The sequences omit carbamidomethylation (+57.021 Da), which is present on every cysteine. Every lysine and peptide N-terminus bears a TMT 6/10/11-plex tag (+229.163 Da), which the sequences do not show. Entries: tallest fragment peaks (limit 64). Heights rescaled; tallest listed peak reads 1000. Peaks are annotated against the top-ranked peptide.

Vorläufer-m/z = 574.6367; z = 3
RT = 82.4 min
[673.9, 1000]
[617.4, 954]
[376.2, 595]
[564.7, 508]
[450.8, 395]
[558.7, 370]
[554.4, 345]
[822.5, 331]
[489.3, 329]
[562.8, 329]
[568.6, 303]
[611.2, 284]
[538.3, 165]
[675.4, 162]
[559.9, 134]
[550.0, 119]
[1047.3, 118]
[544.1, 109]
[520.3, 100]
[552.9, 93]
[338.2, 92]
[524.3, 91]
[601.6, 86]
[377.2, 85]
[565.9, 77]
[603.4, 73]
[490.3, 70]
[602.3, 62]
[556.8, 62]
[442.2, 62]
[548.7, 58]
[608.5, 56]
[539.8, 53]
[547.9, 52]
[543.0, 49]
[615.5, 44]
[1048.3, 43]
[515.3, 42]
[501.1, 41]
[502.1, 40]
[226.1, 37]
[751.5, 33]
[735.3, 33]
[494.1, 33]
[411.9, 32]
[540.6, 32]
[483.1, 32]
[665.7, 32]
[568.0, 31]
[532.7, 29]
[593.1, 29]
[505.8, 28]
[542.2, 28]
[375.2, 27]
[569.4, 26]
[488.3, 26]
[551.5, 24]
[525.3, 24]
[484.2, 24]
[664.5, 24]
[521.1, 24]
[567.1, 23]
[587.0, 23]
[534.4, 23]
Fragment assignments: y3²⁺ at 338.2 | y1 at 376.2 | y1 isotope at 377.2 | y5²⁺ at 450.8 | y2 at 489.3 | y2 isotope at 490.3 | y6²⁺ at 494.1 | b7²⁺ at 524.3 | precursor-H2O³⁺ at 568.6 | b8²⁺ at 617.4 | b9²⁺ at 673.9 | y3 at 675.4 | b4 at 735.3 | b7 at 1047.3 | b7 isotope at 1048.3
Best match: SEECSPQWLK
Conf.: very strong, 99%
Next best: -
Calculated monoisotopic mass: 1720.8860 Da
Precursor mass error: +1.3 ppm
Cleavages seen: 5 of 9
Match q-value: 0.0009
Order taken from the database: S1-C4, P6-Q7

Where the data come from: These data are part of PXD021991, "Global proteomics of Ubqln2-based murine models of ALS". Species listed for the study: Homo sapiens and Mus musculus. The sample: material: hippocampus; tmt channels: Ubqln2 knockout and wild type littermates mixed; method: TMT10-plex SPS-MS3, Orbitrap Fusion; fraction: 4. The proteins had been digested by trypsin. These are CID spectra. Low-resolution MS/MS; allow 0.5 m/z on fragment masses.